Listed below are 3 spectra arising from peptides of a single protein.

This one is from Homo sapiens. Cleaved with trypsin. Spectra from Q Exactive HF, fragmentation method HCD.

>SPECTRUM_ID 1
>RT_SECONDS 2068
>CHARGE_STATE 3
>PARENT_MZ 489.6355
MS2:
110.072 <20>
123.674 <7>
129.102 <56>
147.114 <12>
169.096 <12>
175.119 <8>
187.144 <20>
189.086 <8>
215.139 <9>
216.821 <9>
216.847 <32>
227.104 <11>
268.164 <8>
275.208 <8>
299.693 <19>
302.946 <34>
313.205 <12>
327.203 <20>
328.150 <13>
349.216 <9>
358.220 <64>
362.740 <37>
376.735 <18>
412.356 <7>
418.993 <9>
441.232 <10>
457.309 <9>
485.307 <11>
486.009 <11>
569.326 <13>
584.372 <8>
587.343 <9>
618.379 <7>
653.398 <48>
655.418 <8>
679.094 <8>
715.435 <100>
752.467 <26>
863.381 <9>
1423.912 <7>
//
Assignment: KKEVPAVPETLKK
Est. probability: 99%
Labelled peaks:
b2^2	129.10
y1	147.11
int(PA)	169.10
int(TL-CO)	187.14
int(TL)	215.14
int(PE)	227.10
int(VPA)	268.16
y2	275.21
b6^2	327.20
int(PET)	328.15
y6-H2O^2	349.22
y6^2	358.22
b7^2	376.74
int(PETL)	441.23
a4	457.31
b4	485.31
int(PETLK)	569.33
y5	618.38
b6	653.40
y6	715.44
b7	752.47

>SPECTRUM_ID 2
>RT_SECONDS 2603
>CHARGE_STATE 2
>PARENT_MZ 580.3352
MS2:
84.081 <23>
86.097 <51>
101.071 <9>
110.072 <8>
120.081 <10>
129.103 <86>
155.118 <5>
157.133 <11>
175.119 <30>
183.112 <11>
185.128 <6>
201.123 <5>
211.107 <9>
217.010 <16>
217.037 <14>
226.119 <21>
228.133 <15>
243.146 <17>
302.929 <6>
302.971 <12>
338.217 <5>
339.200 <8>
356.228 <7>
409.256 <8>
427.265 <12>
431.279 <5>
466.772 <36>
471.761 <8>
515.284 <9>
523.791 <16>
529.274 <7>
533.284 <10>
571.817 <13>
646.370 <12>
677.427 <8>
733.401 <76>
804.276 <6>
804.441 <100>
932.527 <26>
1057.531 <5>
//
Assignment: LNKASINMLR
Est. probability: 99%
Labelled peaks:
immonium K-NH3	84.08
immonium L/I	86.10
y1	175.12
int(SI-H2O)	183.11
int(SI)	201.12
b2-NH3	211.11
b2	228.13
int(NK)	243.15
b3-H2O	338.22
b3-NH3	339.20
b3	356.23
b4-H2O	409.26
b4	427.27
y8^2	466.77
y9-NH3^2	515.28
y9^2	523.79
y4	533.28
parent-NH3^2	571.82
y5	646.37
y6	733.40
y7	804.44
y8	932.53

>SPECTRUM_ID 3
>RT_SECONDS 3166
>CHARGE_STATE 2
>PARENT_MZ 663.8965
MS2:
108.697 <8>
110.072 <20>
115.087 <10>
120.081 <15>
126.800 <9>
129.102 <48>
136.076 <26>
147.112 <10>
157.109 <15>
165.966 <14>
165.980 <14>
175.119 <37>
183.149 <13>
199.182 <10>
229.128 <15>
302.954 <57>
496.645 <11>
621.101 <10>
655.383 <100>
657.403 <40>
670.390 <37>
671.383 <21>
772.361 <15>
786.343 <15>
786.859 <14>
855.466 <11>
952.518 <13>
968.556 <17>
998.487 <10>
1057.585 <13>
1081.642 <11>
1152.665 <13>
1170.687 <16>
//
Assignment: RIALTDNALIAR
Est. probability: 99%
Labelled peaks:
y1-H2O	157.11
y1	175.12
y2-NH3	229.13
parent-NH3^2	655.38
y6	657.40
b6	670.39
b8	855.47
b9	968.56
y10	1057.59
b10	1081.64
b11	1152.67
y11	1170.69

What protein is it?
Large ribosomal subunit protein uL30 (RPL7, P18124).

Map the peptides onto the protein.
KKEVPAVPETLKK (8-20), LNKASINMLR (125-134), RIALTDNALIAR (166-177).

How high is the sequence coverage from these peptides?
They cover 35 of 248 residues (14%).